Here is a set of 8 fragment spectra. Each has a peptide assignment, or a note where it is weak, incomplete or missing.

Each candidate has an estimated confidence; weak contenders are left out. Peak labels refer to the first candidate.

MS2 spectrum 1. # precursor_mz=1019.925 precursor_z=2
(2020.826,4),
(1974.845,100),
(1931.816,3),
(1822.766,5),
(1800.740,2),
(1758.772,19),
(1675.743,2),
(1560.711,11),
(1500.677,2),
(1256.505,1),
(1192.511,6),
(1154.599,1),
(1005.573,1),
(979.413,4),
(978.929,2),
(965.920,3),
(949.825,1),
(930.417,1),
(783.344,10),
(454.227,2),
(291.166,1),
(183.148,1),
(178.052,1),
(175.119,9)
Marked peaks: 175.119 [y1] | 783.344 [y6] | 1675.743 [y14] | 1822.766 [y15] | 1256.505 [b11] | 1758.772 [y15-CH4SO] | 1192.511 [b11-CH4SO] | 1800.740 [b16-CH4SO]
Candidate: TDM(ox)DNQIVVSDYAQMDR and a sodium ion in place of a proton (+21.982 Da), position not fixed by the fragments
Estimated confidence: tentative, 40%
Next best: n/a

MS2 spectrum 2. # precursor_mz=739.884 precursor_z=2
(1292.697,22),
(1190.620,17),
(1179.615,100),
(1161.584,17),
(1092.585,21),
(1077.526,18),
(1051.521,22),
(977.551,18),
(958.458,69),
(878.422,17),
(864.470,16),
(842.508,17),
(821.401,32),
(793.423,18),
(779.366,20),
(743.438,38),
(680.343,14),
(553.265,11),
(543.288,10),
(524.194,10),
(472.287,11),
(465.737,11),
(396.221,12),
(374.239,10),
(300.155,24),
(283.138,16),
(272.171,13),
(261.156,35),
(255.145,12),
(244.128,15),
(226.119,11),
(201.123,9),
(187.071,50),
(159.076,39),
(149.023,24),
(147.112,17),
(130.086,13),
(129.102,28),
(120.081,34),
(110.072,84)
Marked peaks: -
Candidate: unassigned

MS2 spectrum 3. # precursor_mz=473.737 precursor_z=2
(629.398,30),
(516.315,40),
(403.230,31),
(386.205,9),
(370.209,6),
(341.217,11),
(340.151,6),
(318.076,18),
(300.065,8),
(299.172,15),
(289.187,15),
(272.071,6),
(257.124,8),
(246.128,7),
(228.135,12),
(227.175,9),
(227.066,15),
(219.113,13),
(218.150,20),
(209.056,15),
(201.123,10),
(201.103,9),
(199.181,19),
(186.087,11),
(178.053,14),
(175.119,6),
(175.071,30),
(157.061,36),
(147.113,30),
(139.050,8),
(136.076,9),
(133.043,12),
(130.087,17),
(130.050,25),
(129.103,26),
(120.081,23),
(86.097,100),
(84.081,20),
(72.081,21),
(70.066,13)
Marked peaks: 147.113 [y1] | 218.150 [y2] | 289.187 [y3] | 403.230 [y4] | 516.315 [y5] | 629.398 [y6] | 318.076 [b2] | 129.103 [y1-H2O] | 130.087 [y1-NH3] | 201.123 [y2-NH3] | 386.205 [y4-NH3] | 300.065 [b2-H2O] | 130.050 [a1] | 186.087 [int. NA] | 199.181 [int. LI-CO] | 227.175 [int. LI] | 228.135 [int. IN] | 257.124 [int. NAA] | 299.172 [int. INA] | 341.217 [int. LIN] | 370.209 [int. INAA] | 84.081 [imm(K-NH3)] | 86.097 [imm(L/I)] | 133.043 [imm(C(cam))]
Candidate: (ac)-DC(cam)LINAAK
Estimated confidence: fairly confident, 85%
Next best: n/a
Backbone bonds with an ion: 6 of 7
Protein match: T-complex protein 1 subunit alpha (Tcp1, P11983)

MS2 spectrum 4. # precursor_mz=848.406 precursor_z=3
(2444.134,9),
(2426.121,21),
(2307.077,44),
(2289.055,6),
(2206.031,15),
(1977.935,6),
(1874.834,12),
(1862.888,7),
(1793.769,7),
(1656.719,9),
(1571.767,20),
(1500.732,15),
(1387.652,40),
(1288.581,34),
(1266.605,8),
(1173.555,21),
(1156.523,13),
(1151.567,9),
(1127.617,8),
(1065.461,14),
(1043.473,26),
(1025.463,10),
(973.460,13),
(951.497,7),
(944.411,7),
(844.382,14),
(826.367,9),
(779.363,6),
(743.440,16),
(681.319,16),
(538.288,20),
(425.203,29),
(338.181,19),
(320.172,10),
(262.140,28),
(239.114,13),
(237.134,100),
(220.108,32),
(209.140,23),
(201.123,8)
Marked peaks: 262.140 [y2] | 425.203 [y3] | 538.288 [y4] | 951.497 [y7] | 1173.555 [y9] | 1288.581 [y10] | 1387.652 [y11] | 1500.732 [y12] | 1571.767 [y13] | 1862.888 [y15] | 1977.935 [y16] | 2206.031 [y18] | 2307.077 [y19] | 2444.134 [y20] | 237.134 [b2] | 338.181 [b3] | 681.319 [b6] | 844.382 [b7] | 1043.473 [b9] | 1156.523 [y9-NH3] | 2289.055 [y19-H2O] | 2426.121 [y20-H2O] | 320.172 [b3-H2O] | 826.367 [b7-H2O] | 1025.463 [b9-H2O] | 1874.834 [b16-H2O] | 209.140 [a2] | 201.123 [int. TV] | 239.114 [int. HT]
Candidate: VHTVEDYQAIVDAEWNILYDK, carrying a sodium ion in place of a proton (+21.982 Da) at an undetermined site
Estimated confidence: fairly confident, 90%
Next best: n/a
Protein match: T-complex protein 1 subunit eta (Cct7, P80313)

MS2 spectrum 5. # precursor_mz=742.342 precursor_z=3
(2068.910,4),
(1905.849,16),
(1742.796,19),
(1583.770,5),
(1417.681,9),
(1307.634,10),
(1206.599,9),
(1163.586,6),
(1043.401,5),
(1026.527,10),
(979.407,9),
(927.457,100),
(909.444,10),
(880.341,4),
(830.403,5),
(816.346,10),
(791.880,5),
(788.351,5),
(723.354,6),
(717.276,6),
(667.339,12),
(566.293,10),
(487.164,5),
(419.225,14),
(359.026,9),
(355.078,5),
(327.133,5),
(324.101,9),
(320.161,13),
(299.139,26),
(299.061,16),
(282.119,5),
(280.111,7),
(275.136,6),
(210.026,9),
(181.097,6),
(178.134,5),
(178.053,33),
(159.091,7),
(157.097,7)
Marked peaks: 419.225 [y5] | 566.293 [y6] | 667.339 [y7] | 830.403 [y8] | 927.457 [y9] | 1026.527 [y10] | 1163.586 [y11] | 1307.634 [y13] | 791.880 [y15 2+] | 1742.796 [y16] | 1905.849 [y17] | 2068.910 [y18] | 157.097 [b2] | 320.161 [b3] | 275.136 [y6-NH3 2+] | 909.444 [y9-H2O] | 1417.681 [y14-H2O] | 282.119 [int. GSH] | 299.139 [int. YY-CO] | 324.101 [int. YC(cam)] | 327.133 [int. YY] | 487.164 [int. YYC(cam)]
Candidate: GVYYC(cam)FQGSHVPYTFGGGTK
Estimated confidence: confident, 99%
Next best: n/a
Backbone bonds with an ion: 12 of 19

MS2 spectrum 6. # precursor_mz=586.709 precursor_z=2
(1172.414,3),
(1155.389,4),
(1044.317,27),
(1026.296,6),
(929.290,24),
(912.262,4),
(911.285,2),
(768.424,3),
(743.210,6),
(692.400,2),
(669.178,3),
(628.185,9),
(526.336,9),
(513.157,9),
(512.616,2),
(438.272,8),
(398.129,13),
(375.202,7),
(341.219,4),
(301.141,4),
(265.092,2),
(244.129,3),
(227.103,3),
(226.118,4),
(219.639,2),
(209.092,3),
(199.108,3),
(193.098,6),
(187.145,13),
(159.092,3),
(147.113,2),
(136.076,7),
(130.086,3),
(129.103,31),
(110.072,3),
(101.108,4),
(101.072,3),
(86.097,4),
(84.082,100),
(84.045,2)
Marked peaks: 398.129 [y3] | 513.157 [y4] | 628.185 [y5] | 743.210 [y6] | 929.290 [y7] | 1044.317 [y8] | 244.129 [b2] | 911.285 [y7-H2O] | 912.262 [y7-NH3] | 226.118 [b2-H2O] | 227.103 [b2-NH3] | 101.108 [a1] | 1172.414 [prec] | 84.045 [imm(Q-NH3)] | 84.082 [imm(K-NH3)] | 101.072 [imm(Q)] | 159.092 [imm(W)]
Candidate: KDWDDDQND + a sodium ion in place of a proton (+21.982 Da) (site open)
Estimated confidence: fairly confident, 90%
Next best: n/a

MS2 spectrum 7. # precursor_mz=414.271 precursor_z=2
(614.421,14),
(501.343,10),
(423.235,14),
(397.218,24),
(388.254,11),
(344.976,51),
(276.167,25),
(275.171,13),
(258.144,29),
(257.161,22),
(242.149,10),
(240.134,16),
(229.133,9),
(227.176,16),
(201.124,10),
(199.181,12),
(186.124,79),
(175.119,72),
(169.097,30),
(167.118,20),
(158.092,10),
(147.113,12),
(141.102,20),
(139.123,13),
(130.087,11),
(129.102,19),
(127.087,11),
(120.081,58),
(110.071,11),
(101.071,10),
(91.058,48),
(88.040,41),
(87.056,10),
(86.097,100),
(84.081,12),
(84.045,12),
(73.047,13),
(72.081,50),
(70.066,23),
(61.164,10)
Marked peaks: 147.113 [y1] | 275.171 [y2] | 388.254 [y3] | 501.343 [y4] | 614.421 [y5] | 129.102 [y1-H2O] | 130.087 [y1-NH3] | 257.161 [y2-H2O] | 258.144 [y2-NH3] | 87.056 [a1] | 186.124 [a2] | 72.081 [imm(V)] | 84.045 [imm(Q-NH3)] | 84.081 [imm(K-NH3)] | 86.097 [imm(L/I)] | 101.071 [imm(Q)]
Candidate: NVLLIQK
Estimated confidence: fairly confident, 95%
Next best: n/a
Backbone bonds with an ion: 5 of 6
Protein match: T-complex protein 1 subunit delta (Cct4, P80315)

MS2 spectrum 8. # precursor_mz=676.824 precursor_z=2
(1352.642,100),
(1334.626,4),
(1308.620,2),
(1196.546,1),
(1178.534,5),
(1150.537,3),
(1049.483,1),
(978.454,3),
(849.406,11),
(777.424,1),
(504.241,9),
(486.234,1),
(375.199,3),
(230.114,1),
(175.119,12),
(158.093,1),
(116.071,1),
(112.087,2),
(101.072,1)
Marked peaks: 175.119 [y1] | 375.199 [y3] | 504.241 [y4] | 230.114 [b3] | 486.234 [b5] | 849.406 [b8] | 978.454 [b9] | 1049.483 [b10] | 1178.534 [b11] | 158.093 [y1-NH3] | 101.072 [a2] | 1150.537 [a11] | 1352.642 [prec] | 112.087 [imm(R-NH3)]
Candidate: GATQQILDEAER and a sodium ion in place of a proton (+21.982 Da), position not fixed by the fragments
Estimated confidence: fairly confident, 90%
Next best: n/a
Protein match: T-complex protein 1 subunit beta (Cct2, P80314)

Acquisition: The analysed material came from Mus musculus. For digestion, trypsin was used. MS used: Q Exactive Plus. Where isotope peaks gave a fragment's charge, it was converted to its singly charged m/z.